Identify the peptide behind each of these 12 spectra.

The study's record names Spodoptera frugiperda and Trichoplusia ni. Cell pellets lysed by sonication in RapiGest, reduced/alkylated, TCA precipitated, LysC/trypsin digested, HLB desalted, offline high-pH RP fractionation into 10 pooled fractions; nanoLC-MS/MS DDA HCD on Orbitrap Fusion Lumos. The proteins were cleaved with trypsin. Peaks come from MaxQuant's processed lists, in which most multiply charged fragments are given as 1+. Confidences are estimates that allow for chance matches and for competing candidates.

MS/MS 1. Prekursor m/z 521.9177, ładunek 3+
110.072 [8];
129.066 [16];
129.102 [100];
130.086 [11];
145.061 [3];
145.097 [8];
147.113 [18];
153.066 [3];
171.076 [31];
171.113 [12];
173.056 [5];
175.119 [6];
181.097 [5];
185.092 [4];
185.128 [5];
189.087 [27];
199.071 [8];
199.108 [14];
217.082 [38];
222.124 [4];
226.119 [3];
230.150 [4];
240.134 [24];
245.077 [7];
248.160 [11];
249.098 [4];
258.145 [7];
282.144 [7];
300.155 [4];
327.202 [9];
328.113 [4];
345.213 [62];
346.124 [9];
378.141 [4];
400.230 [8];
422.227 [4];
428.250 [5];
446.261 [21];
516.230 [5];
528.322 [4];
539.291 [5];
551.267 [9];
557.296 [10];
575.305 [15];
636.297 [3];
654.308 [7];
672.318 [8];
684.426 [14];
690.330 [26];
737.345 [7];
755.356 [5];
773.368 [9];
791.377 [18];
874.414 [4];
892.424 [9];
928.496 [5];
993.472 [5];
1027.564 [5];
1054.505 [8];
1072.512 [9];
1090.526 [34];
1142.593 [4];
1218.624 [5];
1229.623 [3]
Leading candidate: TDEKPTTTDETPTK
How sure: very high
Formula: C64H106N16O29
Precursor error: +0.1 ppm
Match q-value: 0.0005
Ion assignments: 129.102: y_1-H2O | 130.086: y_1-NH3 | 147.113: y_1 | 171.113: internal PT-CO | 181.097: internal PT-H2O | 189.087: a_2 | 199.071: b_2-H2O | 199.108: internal PT | 217.082: b_2 | 230.150: y_2-H2O | 240.134: internal EK-H2O | 245.077: internal DE | 248.160: y_2 | 258.145: internal EK | 282.144: internal PTT-H2O | 300.155: internal PTT | 327.202: y_3-H2O | 328.113: b_3-H2O | 345.213: y_3 | 346.124: b_3 | 428.250: y_4-H2O | 446.261: y_4 | 516.230: internal PTTTD | 557.296: y_5-H2O | 575.305: y_5 | 654.308: b_6-H2O | 672.318: b_6 | 690.330: y_6 | 755.356: b_7-H2O | 773.368: b_7 | 791.377: y_7 | 874.414: b_8 | 892.424: y_8 | 993.472: y_9 | 1072.512: y_10-H2O | 1090.526: y_10 | 1218.624: y_11

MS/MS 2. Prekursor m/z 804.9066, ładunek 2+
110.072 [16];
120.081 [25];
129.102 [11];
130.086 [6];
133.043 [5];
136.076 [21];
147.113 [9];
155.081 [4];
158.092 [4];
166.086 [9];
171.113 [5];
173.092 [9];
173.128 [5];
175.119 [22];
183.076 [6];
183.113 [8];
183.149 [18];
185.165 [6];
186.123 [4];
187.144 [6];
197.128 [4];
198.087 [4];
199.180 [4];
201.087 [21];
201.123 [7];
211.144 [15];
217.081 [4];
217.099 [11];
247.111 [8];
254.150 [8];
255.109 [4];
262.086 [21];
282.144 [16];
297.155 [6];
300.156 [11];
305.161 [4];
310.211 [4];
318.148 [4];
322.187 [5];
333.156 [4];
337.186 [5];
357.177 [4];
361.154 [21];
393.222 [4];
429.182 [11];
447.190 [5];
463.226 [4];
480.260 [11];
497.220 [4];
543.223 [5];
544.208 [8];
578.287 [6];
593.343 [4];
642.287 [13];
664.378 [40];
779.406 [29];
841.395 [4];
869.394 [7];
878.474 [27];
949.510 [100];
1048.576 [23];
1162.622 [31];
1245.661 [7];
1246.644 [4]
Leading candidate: EAVM(+15.99)NVAVDALSAFR
How sure: very high
Formula: C69H113N19O23S
Precursor error: +0.6 ppm
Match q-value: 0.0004
Ion assignments: 120.081: immonium F | 158.092: y_1-NH3 | 171.113: internal AV | 173.092: a_2 | 173.128: internal LS-CO | 175.119: y_1 | 183.076: b_2-H2O | 183.113: internal LS-H2O | 201.087: b_2 | 201.123: internal LS | 247.111: internal VM(+15.99) | 262.086: internal M(+15.99)N | 282.144: b_3-H2O | 300.156: b_3 | 305.161: y_2-NH3 | 318.148: internal AVM(+15.99) | 322.187: y_2 | 357.177: internal AVDA | 361.154: internal VM(+15.99)N | 393.222: y_3 | 429.182: b_4-H2O | 447.190: b_4 | 463.226: y_4-NH3 | 480.260: y_4 | 543.223: b_5-H2O | 544.208: b_5-NH3 | 593.343: y_5 | 642.287: b_6-H2O | 664.378: y_6 | 779.406: y_7 | 878.474: y_8 | 949.510: y_9 | 1048.576: y_10 | 1162.622: y_11 | 1245.661: y_12-CH4SO

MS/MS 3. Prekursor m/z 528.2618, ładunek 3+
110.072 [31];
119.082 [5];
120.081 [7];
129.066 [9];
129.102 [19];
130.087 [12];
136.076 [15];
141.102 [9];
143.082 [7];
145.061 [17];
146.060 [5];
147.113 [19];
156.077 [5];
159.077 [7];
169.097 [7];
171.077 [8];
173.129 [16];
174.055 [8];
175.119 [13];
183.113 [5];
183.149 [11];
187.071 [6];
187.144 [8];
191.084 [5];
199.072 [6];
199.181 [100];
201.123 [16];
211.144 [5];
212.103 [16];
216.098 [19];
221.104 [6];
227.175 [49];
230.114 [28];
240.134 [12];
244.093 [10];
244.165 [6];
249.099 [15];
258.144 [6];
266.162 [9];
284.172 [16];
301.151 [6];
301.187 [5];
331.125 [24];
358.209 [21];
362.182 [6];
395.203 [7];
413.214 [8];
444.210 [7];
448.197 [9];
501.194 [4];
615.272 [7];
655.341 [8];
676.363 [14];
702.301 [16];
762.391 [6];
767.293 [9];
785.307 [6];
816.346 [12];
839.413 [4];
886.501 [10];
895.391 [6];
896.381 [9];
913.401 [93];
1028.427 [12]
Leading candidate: LLLSGADPNSSDEHK
How sure: very high
Formula: C66H107N19O26
Precursor error: +0.1 ppm
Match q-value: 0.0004
Ion assignments: 110.072: immonium H | 129.066: internal GA | 129.102: y_1-H2O | 130.087: y_1-NH3 | 145.061: internal SG | 147.113: y_1 | 159.077: internal AD-CO | 173.129: internal LS-CO | 183.113: internal LS-H2O | 187.071: internal AD | 199.181: a_2 | 201.123: internal LS | 212.103: internal PN | 216.098: internal SGA | 227.175: b_2 | 240.134: internal LSG-H2O | 244.093: internal GAD | 258.144: internal LSG | 266.162: y_2-H2O | 284.172: y_2 | 331.125: internal SGAD | 395.203: y_3-H2O | 413.214: y_3 | 448.197: y_8-H2O++ | 501.194: internal PNSSD | 615.272: y_5 | 702.301: y_6 | 816.346: y_7 | 895.391: y_8-H2O | 896.381: y_8-NH3 | 913.401: y_8 | 1028.427: y_9

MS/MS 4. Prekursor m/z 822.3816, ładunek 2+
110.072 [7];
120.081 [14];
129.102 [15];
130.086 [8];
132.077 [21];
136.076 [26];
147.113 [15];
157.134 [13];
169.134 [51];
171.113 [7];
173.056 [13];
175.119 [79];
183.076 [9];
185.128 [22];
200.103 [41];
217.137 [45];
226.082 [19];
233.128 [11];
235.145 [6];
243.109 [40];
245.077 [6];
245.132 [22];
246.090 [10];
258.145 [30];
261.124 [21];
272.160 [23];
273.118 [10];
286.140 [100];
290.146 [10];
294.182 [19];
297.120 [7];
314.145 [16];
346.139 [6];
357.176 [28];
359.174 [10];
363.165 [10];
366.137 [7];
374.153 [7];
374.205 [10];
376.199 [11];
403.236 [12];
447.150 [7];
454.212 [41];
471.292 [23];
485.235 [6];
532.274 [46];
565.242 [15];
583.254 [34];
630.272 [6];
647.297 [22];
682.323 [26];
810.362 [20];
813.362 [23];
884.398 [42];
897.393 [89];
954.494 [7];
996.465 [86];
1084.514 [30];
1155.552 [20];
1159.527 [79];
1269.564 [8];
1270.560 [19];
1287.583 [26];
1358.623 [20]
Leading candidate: DGLAQYVSYDEIDR
How sure: very high
Formula: C71H106N18O27
Precursor error: +0.7 ppm
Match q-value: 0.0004
Ion assignments: 136.076: immonium Y | 157.134: internal LA-CO | 171.113: internal GL | 173.056: b_2 | 175.119: y_1 | 185.128: internal LA | 200.103: internal AQ | 245.077: internal DE | 258.145: a_3 | 273.118: y_2-NH3 | 286.140: b_3 | 290.146: y_2 | 357.176: b_4 | 363.165: internal AQY | 485.235: b_5 | 532.274: y_4 | 630.272: y_5-NH3 | 647.297: y_5 | 810.362: y_6 | 897.393: y_7 | 996.465: y_8 | 1159.527: y_9 | 1269.564: y_10-H2O | 1270.560: y_10-NH3 | 1287.583: y_10 | 1358.623: y_11

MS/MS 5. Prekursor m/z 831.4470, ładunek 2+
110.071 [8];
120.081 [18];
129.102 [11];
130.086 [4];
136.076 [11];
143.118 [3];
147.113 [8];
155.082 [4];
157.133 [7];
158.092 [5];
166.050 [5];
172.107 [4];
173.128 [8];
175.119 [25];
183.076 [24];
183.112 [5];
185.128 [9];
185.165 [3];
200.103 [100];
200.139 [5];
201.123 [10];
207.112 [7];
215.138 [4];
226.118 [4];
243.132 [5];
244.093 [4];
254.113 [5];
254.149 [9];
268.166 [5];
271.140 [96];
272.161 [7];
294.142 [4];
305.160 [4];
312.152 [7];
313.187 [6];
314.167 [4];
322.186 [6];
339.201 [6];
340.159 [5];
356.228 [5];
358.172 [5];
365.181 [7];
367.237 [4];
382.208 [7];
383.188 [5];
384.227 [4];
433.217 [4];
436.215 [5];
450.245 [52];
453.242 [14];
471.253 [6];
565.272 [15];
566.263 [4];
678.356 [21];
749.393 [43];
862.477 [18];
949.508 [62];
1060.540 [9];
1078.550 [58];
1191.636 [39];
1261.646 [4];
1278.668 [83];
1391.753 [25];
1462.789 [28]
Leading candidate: AQALSLESLALDQFR
How sure: very high
Formula: C73H120N20O24
Precursor error: +0.6 ppm
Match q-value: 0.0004
Ion assignments: 120.081: immonium F | 157.133: internal AL-CO | 158.092: y_1-NH3 | 172.107: a_2 | 173.128: internal LS-CO | 175.119: y_1 | 183.076: b_2-NH3 | 183.112: internal LS-H2O | 185.128: internal AL | 200.103: b_2 | 201.123: internal LS | 215.138: internal LE-CO | 243.132: internal LE | 244.093: internal DQ | 254.113: b_3-NH3 | 254.149: internal ALS-H2O | 271.140: b_3 | 272.161: internal ALS | 305.160: y_2-NH3 | 313.187: internal QAL | 322.186: y_2 | 356.228: a_4 | 384.227: b_4 | 433.217: y_3-NH3 | 450.245: y_3 | 453.242: b_5-H2O | 471.253: b_5 | 565.272: y_4 | 678.356: y_5 | 749.393: y_6 | 862.477: y_7 | 949.508: y_8 | 1060.540: y_9-H2O | 1078.550: y_9 | 1191.636: y_10 | 1261.646: y_11-NH3 | 1278.668: y_11 | 1391.753: y_12 | 1462.789: y_13

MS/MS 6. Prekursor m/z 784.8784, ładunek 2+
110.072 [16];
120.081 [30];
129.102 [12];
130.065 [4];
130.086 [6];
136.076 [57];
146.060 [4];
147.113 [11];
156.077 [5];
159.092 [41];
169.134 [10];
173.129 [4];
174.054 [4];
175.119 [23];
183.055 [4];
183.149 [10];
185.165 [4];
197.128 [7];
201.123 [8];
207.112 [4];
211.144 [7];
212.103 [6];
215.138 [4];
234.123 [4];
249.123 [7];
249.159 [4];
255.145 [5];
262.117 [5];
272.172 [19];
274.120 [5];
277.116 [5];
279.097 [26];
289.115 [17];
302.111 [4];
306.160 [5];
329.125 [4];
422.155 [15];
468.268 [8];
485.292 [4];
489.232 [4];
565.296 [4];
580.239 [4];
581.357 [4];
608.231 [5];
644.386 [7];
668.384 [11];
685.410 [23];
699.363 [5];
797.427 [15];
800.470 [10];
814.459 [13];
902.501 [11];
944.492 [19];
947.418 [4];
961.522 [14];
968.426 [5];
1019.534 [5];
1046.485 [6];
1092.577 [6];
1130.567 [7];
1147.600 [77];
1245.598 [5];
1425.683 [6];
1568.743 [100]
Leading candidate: (+42.01)-TYDWFESIGRPR
How sure: very high
Formula: C72H101N19O21
Precursor error: +0.2 ppm
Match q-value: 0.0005
Ion assignments: 120.081: immonium F | 136.076: immonium Y | 159.092: immonium W | 173.129: internal SI-CO | 175.119: y_1 | 201.123: internal SI | 249.123: internal FE-CO | 255.145: y_2-NH3 | 272.172: y_2 | 274.120: internal DW-CO | 277.116: internal FE | 279.097: internal YD | 289.115: b_2-H2O | 302.111: internal DW | 422.155: b_3 | 468.268: y_4-NH3 | 485.292: y_4 | 565.296: y_9-H2O++ | 580.239: a_4 | 581.357: y_5-NH3 | 608.231: b_4 | 668.384: y_6-NH3 | 685.410: y_6 | 797.427: y_7-NH3 | 814.459: y_7 | 944.492: y_8-NH3 | 961.522: y_8 | 1130.567: y_9-NH3 | 1147.600: y_9 | 1245.598: y_10-NH3 | 1425.683: y_11 | 1568.743: precursor

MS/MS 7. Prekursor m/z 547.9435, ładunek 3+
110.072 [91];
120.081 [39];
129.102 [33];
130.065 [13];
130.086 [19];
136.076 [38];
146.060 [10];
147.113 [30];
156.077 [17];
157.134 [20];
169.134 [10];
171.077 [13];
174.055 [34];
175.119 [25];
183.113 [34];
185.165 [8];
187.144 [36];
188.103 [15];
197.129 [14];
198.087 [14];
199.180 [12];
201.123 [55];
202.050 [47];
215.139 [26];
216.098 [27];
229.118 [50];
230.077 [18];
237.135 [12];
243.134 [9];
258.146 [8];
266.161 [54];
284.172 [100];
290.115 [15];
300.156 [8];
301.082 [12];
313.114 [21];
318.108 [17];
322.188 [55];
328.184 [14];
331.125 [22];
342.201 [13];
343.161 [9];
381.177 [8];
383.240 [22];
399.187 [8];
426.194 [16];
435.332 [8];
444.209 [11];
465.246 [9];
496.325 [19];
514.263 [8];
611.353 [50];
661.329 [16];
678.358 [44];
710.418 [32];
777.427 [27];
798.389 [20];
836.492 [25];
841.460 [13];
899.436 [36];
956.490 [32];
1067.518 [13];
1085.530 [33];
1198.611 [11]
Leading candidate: LDNTLEDMVDLVHK
How sure: very high
Formula: C70H116N18O25S
Precursor error: +0.4 ppm
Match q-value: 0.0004
Source protein: N-acetylgalactosamine kinase (LOC118269707, A0A9R0D5H3)
Ion assignments: 110.072: immonium H | 129.102: y_1-H2O | 130.086: y_1-NH3 | 147.113: y_1 | 201.123: a_2 | 229.118: b_2 | 266.161: y_2-H2O | 284.172: y_2 | 313.114: internal DNT-H2O | 331.125: internal DNT | 343.161: b_3 | 383.240: y_3 | 426.194: b_4-H2O | 444.209: b_4 | 465.246: internal DLVH | 496.325: y_4 | 611.353: y_5 | 710.418: y_6 | 841.460: y_7 | 956.490: y_8 | 1067.518: y_9-H2O | 1085.530: y_9 | 1198.611: y_10

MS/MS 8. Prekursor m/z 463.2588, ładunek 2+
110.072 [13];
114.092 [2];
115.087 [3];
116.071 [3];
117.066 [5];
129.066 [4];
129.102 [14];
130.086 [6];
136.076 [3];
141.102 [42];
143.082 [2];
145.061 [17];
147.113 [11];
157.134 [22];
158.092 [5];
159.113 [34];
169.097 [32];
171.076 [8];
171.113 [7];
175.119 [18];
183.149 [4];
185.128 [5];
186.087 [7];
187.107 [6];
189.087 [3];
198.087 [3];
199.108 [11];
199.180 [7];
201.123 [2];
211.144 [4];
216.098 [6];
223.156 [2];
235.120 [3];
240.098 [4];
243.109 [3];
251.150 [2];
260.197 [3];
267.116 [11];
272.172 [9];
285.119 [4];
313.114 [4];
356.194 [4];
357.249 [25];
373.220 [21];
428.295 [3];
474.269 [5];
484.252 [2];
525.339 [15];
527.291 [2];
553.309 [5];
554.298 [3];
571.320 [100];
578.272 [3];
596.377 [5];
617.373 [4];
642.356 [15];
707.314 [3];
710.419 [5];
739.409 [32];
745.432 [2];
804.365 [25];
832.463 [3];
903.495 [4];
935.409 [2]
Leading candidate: SVPAPTPTR
How sure: very high
Formula: C40H68N12O13
Precursor error: +0.2 ppm
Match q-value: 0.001
Ion assignments: 158.092: y_1-NH3 | 159.113: a_2 | 169.097: b_2-H2O | 171.113: internal PT-CO | 175.119: y_1 | 187.107: b_2 | 199.108: internal PT | 356.194: y_3-NH3 | 373.220: y_3 | 474.269: y_4 | 554.298: y_5-NH3 | 571.320: y_5 | 642.356: y_6 | 739.409: y_7
Probable co-eluting peptide: SGANAPAPLK (2+), giving 145.061: b_2 | 147.113: y_1 | 216.098: b_3 | 260.197: y_2 | 357.249: y_3 | 525.339: y_5 | 596.377: y_6 | 710.419: y_7

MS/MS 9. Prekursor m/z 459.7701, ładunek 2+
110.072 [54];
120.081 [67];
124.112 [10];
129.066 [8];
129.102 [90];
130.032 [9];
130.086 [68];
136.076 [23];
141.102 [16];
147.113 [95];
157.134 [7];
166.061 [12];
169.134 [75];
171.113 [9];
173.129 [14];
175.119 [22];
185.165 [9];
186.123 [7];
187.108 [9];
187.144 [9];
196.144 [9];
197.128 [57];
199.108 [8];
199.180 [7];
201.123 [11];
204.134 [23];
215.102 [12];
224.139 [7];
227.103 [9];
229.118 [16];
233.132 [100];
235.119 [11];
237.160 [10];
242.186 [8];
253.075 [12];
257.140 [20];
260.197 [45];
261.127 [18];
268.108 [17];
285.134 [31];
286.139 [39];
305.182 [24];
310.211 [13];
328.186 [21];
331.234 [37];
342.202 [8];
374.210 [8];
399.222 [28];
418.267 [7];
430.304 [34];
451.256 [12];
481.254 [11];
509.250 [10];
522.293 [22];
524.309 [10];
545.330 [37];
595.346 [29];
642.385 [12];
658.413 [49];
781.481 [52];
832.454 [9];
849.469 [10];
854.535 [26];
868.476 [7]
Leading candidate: M(+15.99)LLDVALK
How sure: very high
Formula: C41H75N9O12S
Precursor error: +0.1 ppm
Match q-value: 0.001
Source protein: Protoporphyrinogen oxidase (LOC118268471, A0A2H1WFD0)
Ion assignments: 129.102: y_1-H2O | 130.086: y_1-NH3 | 147.113: y_1 | 197.128: b_2-CH4SO | 233.132: a_2 | 242.186: y_2-H2O | 260.197: y_2 | 261.127: b_2 | 286.139: internal DVA | 310.211: b_3-CH4SO | 328.186: internal LDV | 331.234: y_3 | 342.202: internal LLD | 374.210: b_3 | 399.222: internal LDVA | 430.304: y_4 | 451.256: precursor-NH3++ | 524.309: b_5-CH4SO | 545.330: y_5 | 595.346: b_6-CH4SO | 658.413: y_6

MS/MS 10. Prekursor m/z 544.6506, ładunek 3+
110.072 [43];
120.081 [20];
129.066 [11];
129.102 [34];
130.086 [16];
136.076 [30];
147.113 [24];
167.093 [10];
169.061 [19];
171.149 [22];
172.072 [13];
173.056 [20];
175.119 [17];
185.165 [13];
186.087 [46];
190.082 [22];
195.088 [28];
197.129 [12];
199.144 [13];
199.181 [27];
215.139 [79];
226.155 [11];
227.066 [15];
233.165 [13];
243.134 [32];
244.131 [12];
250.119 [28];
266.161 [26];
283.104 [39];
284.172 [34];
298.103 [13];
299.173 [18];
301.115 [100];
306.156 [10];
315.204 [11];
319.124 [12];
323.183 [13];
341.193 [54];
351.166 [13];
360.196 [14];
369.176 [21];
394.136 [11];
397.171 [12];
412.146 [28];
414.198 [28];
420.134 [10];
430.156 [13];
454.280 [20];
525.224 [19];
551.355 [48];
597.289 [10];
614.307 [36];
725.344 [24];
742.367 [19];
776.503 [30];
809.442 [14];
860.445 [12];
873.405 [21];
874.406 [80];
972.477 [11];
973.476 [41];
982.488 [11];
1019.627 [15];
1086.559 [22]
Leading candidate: EGEVVVSGVPKPPPLK
How sure: high
Formula: C75H126N18O22
Precursor error: +0.3 ppm
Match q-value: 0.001
Ion assignments: 129.102: y_1-H2O | 130.086: y_1-NH3 | 147.113: y_1 | 169.061: b_2-H2O | 298.103: b_3-H2O | 397.171: b_4-H2O | 551.355: y_5 | 776.503: y_7 | 1019.627: y_10

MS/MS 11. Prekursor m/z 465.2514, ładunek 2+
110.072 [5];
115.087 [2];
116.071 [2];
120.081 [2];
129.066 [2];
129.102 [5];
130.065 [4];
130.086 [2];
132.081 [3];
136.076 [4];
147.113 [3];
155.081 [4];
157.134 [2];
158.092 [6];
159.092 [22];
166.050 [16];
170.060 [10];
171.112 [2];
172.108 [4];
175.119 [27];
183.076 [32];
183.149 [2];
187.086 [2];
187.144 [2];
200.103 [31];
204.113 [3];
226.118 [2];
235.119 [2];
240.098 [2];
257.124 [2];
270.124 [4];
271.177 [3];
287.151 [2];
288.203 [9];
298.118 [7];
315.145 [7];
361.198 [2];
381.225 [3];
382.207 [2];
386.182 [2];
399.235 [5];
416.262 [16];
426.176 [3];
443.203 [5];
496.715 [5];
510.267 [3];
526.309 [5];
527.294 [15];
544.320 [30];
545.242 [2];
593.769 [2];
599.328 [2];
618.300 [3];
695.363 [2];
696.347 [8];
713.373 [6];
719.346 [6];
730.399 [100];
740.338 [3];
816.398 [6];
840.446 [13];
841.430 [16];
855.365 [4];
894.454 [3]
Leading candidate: AQWQQLR
How sure: very high
Formula: C41H64N14O11
Precursor error: +0.4 ppm
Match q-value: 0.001
Ion assignments: 158.092: y_1-NH3 | 159.092: immonium W | 172.108: a_2 | 175.119: y_1 | 183.076: b_2-NH3 | 200.103: b_2 | 257.124: internal QQ | 271.177: y_2-NH3 | 287.151: internal QW-CO | 288.203: y_2 | 315.145: internal QW | 386.182: b_3 | 399.235: y_3-NH3 | 416.262: y_3 | 443.203: internal QWQ | 526.309: y_4-H2O | 527.294: y_4-NH3 | 544.320: y_4 | 713.373: y_5-NH3 | 730.399: y_5 | 841.430: y_6-NH3

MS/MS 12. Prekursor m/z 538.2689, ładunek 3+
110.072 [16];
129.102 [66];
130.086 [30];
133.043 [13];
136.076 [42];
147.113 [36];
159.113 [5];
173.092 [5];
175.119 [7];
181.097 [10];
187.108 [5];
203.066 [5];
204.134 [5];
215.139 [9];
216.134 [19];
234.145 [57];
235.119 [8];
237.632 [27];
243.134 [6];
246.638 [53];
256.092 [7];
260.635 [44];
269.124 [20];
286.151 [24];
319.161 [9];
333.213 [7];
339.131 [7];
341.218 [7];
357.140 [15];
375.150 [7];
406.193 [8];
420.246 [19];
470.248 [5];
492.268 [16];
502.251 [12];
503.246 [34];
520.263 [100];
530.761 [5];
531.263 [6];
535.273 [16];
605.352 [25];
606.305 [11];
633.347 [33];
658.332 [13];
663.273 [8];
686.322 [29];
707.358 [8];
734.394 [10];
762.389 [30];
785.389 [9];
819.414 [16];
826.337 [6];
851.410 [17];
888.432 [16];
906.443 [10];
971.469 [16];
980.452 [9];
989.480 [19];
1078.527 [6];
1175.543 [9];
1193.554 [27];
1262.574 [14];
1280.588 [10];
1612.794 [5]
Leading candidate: ERPHLEGSTADSVSK
How sure: very high
Formula: C66H109N21O26
Precursor error: -0.2 ppm
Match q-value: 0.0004
Ion assignments: 110.072: immonium H | 129.102: y_1-H2O | 130.086: y_1-NH3 | 147.113: y_1 | 159.113: internal SV-CO | 173.092: internal TA | 187.108: internal SV | 203.066: internal DS | 215.139: internal LE-CO | 216.134: y_2-H2O | 234.145: y_2 | 235.119: internal PH | 243.134: internal LE | 260.635: b_4++ | 269.124: b_2-NH3 | 286.151: b_2 | 333.213: y_3 | 375.150: internal EGST | 420.246: y_4 | 492.268: a_4 | 502.251: b_4-H2O | 520.263: b_4 | 530.761: b_10-H2O++ | 531.263: b_10-H2O++ iso1 | 535.273: y_5 | 605.352: a_5 | 606.305: y_6 | 633.347: b_5 | 707.358: y_7 | 734.394: a_6 | 762.389: b_6 | 819.414: b_7 | 851.410: y_9 | 888.432: b_8-H2O | 906.443: b_8 | 980.452: y_10 | 989.480: b_9-H2O | 1078.527: b_10 | 1175.543: b_11-H2O | 1193.554: b_11 | 1262.574: b_12-H2O | 1280.588: b_12 | 1612.794: precursor